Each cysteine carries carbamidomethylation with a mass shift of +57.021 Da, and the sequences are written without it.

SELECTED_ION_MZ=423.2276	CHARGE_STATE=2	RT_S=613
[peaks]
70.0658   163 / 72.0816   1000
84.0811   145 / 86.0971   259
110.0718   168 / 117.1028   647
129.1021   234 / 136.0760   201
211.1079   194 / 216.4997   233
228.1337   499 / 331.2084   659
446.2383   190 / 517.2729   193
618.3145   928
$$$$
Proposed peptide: VQTADGVR
Est. probability: 0.99
Formula: C34H60N12O13
Monoisotopic mass: 844.4403 Da
Backbone bonds with an ion: 4 of 7
Measured neutral mass: 844.441 Da
Marked peaks: 72.08 -> immonium V | 211.11 -> b2-NH3 | 228.13 -> b2 | 331.21 -> y3 | 446.24 -> y4 | 517.27 -> y5 | 618.31 -> y6

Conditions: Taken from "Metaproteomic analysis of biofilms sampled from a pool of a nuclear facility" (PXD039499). Conditions of this sample: organism: biofilm bacterial community (Sphingomonas, Caulobacter, Acidovorax); material: biofilm scraped from pool wall; setting: storage pool for radioactive materials in a nuclear facility. Enzyme used for proteolysis: trypsin. Instrument for these spectra: Q Exactive HF.